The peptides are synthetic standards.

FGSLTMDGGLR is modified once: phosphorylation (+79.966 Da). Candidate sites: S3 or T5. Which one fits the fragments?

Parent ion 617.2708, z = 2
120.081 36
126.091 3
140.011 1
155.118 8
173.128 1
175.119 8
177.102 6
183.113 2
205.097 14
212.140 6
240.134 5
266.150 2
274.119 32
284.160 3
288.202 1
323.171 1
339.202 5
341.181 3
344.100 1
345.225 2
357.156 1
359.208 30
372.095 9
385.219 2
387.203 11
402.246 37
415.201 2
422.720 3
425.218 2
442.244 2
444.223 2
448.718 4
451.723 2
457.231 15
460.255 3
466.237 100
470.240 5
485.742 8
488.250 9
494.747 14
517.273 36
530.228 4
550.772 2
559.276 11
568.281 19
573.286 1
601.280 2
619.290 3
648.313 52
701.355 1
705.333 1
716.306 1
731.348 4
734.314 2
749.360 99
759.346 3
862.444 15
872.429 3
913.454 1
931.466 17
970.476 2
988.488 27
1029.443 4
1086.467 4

Putting the modification on S3 matches b3 at 372.095, y7 at 749.360 and y8 at 862.444; putting it on T5 does not. The modification is located at S3, i.e. FGS[Phospho]LTMDGGLR.

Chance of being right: 0.99
Peaks accounted for:
  120.081 immonium F
  175.119 y1
  177.102 a2
  205.097 b2
  274.119 b3-98
  288.202 y2
  344.100 a3
  345.225 y3
  372.095 b3
  385.219 y4-17
  387.203 b4-98
  402.246 y4
  422.720 y8-18^2
  466.237 y9-98^2
  488.250 b5-98
  494.747 y10-98^2
  517.273 y5
  568.281 precursor-98^2
  619.290 b6-98
  648.313 y6
  731.348 y7-18
  734.314 b7-98
  749.360 y7
  862.444 y8
  931.466 y9-98
  988.488 y10-98
  1029.443 y9
  1086.467 y10